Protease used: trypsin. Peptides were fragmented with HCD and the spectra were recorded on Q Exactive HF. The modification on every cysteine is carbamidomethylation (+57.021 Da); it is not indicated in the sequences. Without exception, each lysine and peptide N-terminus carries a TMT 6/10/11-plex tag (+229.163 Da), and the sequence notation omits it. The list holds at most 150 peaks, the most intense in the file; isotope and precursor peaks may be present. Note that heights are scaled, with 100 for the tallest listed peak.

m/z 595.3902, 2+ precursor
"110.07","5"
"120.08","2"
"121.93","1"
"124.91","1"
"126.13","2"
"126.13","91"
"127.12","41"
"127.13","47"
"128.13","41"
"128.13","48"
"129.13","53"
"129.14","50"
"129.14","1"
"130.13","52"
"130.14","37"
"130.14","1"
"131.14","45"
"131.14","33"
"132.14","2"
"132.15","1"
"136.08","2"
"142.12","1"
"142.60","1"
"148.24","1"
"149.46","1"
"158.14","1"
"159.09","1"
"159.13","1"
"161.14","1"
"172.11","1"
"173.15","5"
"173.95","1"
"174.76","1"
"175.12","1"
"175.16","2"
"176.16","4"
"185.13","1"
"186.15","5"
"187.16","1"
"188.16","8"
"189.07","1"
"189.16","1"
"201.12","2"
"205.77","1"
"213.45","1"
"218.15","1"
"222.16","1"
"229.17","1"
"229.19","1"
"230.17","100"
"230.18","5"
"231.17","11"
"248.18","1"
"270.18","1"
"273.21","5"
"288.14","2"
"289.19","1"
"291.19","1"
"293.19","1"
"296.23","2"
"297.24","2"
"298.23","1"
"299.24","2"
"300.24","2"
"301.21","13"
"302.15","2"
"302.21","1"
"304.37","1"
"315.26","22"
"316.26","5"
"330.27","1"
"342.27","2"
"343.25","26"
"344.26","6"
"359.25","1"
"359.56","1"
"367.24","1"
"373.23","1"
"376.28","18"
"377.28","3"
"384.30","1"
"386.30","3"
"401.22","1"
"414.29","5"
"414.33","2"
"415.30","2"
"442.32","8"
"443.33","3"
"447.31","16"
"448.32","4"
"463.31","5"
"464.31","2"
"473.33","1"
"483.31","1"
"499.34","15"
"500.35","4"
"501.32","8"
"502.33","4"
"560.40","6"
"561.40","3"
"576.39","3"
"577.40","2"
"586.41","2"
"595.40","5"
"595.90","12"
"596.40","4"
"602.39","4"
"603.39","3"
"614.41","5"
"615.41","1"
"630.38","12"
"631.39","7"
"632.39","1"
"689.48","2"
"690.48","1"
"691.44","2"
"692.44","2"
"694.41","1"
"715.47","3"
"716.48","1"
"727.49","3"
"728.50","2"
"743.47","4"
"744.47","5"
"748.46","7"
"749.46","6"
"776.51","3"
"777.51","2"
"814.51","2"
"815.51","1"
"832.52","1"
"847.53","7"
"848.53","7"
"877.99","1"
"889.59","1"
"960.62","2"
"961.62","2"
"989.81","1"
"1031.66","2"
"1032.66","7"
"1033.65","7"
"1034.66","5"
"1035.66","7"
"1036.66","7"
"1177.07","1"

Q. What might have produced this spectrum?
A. IVGMIAK, 99%

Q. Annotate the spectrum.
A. 376.28 (y1 +K), 447.31 (y2 +A), 560.40 (y3 +I), 691.44 (y4 +M), 748.46 (y5 +G), 847.53 (y6 +V), 343.25 (b1 +I), 442.32 (b2 +V), 499.34 (b3 +G), 630.38 (b4 +M), 743.47 (b5 +I), 814.51 (b6 +A), 359.25 (y1-17), 315.26 (a1), 414.33 (a2), 602.39 (a4), 715.47 (a5), 288.14 (VGM internal), 302.15 (GMI internal), 401.22 (VGMI internal), 230.17 (intact tag), 126.13 (tag reporter), 126.13 (tag reporter), 127.12 (tag reporter), 127.13 (tag reporter), 128.13 (tag reporter), 128.13 (tag reporter), 129.13 (tag reporter), 129.14 (tag reporter), 129.14 (tag reporter), 130.13 (tag reporter), 130.14 (tag reporter), 130.14 (tag reporter), 131.14 (tag reporter), 131.14 (tag reporter), 132.14 (tag reporter isotope), 132.15 (tag reporter isotope), 231.17 (intact tag isotope), 316.26 (a1 isotope), 344.26 (b1 isotope), 377.28 (y1 isotope), 443.33 (b2 isotope), 448.32 (y2 isotope), 500.35 (b3 isotope), 561.40 (y3 isotope), 603.39 (a4 isotope), 631.39 (b4 isotope), 632.39 (b4 2nd isotope), 716.48 (a5 isotope), 749.46 (y5 isotope), 815.51 (b6 isotope), 848.53 (y6 isotope)

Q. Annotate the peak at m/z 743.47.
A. m/z 743.47: b5, the first 5 residues (IVGMI), charge 1+.